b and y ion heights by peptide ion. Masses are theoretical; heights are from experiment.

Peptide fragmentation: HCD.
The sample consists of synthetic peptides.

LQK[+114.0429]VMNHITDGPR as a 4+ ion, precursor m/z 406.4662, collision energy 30
136.589 2.0 y(2) 2+
175.119 9.0 y(1)
242.150 21.0 b(2)
242.648 5.0 b(3) 2+
272.172 7.0 y(2)
273.138 1.0 y(5) 2+
329.193 88.0 y(3)
329.680 2.0 y(6) 2+
398.209 23.0 y(7) 2+
432.224 4.0 b(10) 3+
444.220 20.0 y(4)
455.230 23.0 y(8) 2+
461.238 4.0 y(11) 3+
484.288 7.0 b(3)
520.751 32.0 y(9) 2+
545.268 100.0 y(5)
570.285 23.0 y(10) 2+
583.356 1.0 b(4)
658.352 43.0 y(6)
795.411 11.0 y(7)
909.454 6.0 y(8)
1040.494 3.0 y(9)

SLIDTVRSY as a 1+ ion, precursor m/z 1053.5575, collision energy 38
182.081 7.7 y(1)
201.123 67.7 b(2)
269.113 7.7 y(2)
314.207 12.3 b(3)
425.214 16.9 y(3)
429.234 26.1 b(4)
524.283 18.5 y(4)
530.282 13.8 b(5)
625.330 100.0 y(5)
740.357 7.7 y(6)
785.452 20.0 b(7)
872.484 16.9 b(8)

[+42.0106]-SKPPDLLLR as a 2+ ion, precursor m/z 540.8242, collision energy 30
175.119 7.0 y(1)
258.145 4.0 b(2)
355.198 5.0 b(3)
363.729 9.0 y(6) 2+
412.255 100.0 y(7) 2+
476.303 8.0 y(8) 2+
514.371 17.0 y(4)
567.277 2.0 b(5)
629.398 22.0 y(5)
726.451 23.0 y(6)
823.504 37.0 y(7)

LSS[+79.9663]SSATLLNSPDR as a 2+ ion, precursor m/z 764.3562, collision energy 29
175.119 16.0 y(1)
201.123 14.0 b(2)
368.122 8.0 b(3)
387.199 31.0 y(3)
474.231 50.0 y(4)
588.274 83.0 y(5)
701.358 100.0 y(6)
714.271 3.0 b(7)
814.442 67.0 y(7)
915.489 87.0 y(8)
986.527 60.0 y(9)
1054.482 5.0 b(10)
1073.559 35.0 y(10)
1160.591 21.0 y(11)
1327.589 7.0 y(12)

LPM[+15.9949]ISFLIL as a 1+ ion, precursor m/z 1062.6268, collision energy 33
211.144 14.0 b(2)
245.186 6.0 y(2)
358.180 100.0 b(3)
471.264 31.0 b(4)
558.296 22.0 b(5)
705.364 48.0 b(6)
818.448 30.0 b(7)
931.532 12.0 b(8)

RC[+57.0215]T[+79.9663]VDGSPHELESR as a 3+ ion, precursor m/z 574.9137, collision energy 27
159.073 8.0 b(2) 2+
175.119 10.0 y(1)
262.151 55.0 y(2)
317.139 8.0 b(2)
385.693 26.0 y(6) 2+
391.194 13.0 y(3)
434.220 97.0 y(7) 2+
477.736 6.0 y(8) 2+
498.153 9.0 b(3)
504.278 29.0 y(4)
506.246 100.0 y(9) 2+
545.710 42.0 b(9) 2+
563.760 7.0 y(10) 2+
597.221 5.0 b(4)
610.232 23.0 b(10) 2+
613.294 42.0 y(11) 2+
633.320 62.0 y(5)
712.248 58.0 b(5)
731.295 42.0 b(12) 2+
770.379 25.0 y(6)
856.302 14.0 b(7)
867.432 21.0 y(7)